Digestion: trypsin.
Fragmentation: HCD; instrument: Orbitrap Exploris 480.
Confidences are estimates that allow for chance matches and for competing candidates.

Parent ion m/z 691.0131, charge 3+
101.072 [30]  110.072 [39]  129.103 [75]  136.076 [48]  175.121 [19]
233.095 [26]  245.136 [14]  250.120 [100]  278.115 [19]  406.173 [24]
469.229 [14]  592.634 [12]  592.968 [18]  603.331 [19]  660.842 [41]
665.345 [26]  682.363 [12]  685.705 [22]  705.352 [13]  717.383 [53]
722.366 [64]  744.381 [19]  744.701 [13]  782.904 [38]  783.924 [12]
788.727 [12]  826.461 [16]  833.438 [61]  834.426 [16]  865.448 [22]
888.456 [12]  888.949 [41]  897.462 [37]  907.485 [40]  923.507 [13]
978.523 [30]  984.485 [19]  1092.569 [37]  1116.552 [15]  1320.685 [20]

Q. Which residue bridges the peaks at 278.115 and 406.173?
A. The gap equals 128.058 and corresponds to glutamine (Q), which has a residue mass of 128.059.

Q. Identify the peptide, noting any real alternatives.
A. NYQTMLDLNAGKGPVYMR 99%

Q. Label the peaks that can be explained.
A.
- immonium Q, 101.072
- immonium Y, 136.076
- y1, 175.121
- TM internal, 233.095
- a2, 250.120
- b2, 278.115
- b3, 406.173
- y3, 469.229
- y11++, 603.331
- y12++, 660.842
- y5, 665.345
- y6-NH3, 705.352
- y13++, 717.383
- y6, 722.366
- y14++, 782.904
- y15++, 833.438
- y16-H2O++, 888.456
- y16-NH3++, 888.949
- y16++, 897.462
- y8, 907.485
- y9, 978.523
- y10, 1092.569
- y12, 1320.685